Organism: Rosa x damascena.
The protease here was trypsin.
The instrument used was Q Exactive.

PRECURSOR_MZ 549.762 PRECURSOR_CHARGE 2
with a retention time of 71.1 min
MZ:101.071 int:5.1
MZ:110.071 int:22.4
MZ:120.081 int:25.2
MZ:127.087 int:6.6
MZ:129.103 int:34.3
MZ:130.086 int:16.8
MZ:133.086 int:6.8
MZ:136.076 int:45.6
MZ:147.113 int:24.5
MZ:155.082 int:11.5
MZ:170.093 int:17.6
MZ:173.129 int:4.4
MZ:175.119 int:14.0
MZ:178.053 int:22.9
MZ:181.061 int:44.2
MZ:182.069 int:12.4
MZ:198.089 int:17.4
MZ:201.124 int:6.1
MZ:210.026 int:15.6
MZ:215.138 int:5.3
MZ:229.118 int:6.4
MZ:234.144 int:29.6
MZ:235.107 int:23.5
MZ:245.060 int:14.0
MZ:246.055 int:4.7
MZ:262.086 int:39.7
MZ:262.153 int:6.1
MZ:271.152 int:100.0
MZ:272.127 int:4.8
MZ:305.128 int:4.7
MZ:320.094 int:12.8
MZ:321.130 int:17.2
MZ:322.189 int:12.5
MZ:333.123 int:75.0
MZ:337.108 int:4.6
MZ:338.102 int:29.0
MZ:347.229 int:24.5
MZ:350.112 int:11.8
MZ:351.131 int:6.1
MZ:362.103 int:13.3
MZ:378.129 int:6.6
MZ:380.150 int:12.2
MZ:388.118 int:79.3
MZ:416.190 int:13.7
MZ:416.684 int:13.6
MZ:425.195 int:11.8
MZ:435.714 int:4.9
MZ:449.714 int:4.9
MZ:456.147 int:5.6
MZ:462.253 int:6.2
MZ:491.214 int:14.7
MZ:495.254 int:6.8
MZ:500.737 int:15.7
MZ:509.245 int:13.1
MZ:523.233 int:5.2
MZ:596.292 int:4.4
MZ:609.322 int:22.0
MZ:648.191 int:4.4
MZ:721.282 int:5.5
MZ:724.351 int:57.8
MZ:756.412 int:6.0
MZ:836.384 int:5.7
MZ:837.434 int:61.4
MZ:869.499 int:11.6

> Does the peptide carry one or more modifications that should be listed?
Yes, the peptide bears oxidation on M2.

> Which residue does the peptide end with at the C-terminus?
K = lysine.

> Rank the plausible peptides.
1. NM(+15.99)LDFDLSK (confidence 99%)

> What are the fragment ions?
y(7) (837.434), y(6) (724.351), b(2) (262.086), y(1)-H2O (129.103), y(2) (234.144), F immonium (120.081), y(3) (347.229), y(1) (147.113), y(5) (609.322), b(2)-CH4SO (198.089), y(1)-NH3 (130.086), int LDFD (491.214), b(2)-NH3 (245.060), int DFD (378.129), y(4) (462.253)

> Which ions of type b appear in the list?
b2.

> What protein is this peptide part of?
Putative leucine-rich repeat-containing, plant-type, leucine-rich repeat domain, L (RchiOBHm_Chr3g0480401, A0A2P6RDN4, Rosa chinensis), residues 251 to 259.

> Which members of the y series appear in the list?
y1, y2, y3, y4, y5, y6 and y7.

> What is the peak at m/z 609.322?
Peak m/z 609.322 -> y(5): the last 5 residues (FDLSK), charge 1+.